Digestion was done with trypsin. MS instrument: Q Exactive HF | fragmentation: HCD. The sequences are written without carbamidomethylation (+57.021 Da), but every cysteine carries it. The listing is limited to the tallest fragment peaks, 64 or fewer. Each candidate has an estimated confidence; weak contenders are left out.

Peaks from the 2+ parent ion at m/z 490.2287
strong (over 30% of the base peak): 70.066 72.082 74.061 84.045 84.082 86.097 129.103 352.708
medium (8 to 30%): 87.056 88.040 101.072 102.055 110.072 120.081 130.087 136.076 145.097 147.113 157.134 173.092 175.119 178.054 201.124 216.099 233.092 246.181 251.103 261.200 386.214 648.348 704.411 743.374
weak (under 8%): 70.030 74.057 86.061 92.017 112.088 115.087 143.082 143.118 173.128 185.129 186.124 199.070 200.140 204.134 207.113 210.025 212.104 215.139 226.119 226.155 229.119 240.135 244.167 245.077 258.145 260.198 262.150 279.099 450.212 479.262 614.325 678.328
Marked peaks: 175.119 is y1 +R | 450.212 is y4 +AGM[Oxidation] | 678.328 is y6 +DI | 173.092 is b2 +TA | 386.214 is y4-CH4SO | 614.325 is y6-CH4SO | 743.374 is y7-CH4SO | 74.061 is a1 | 145.097 is a2 | 84.045 is imm E-H2O | 86.097 is imm L/I | 88.040 is imm D | 102.055 is imm E | 112.088 is imm R-NH3
Ranking: {"TAEDIAGM[Oxidation]R": 0.95}
Chemical formula: C38H66N12O16S
Monoisotopic mass: 978.4440 Da
Mass error: -1.2 ppm
Explained intensity: 30%
Backbone bonds with an ion: 4 of 8
Precursor neutral mass: 978.443 Da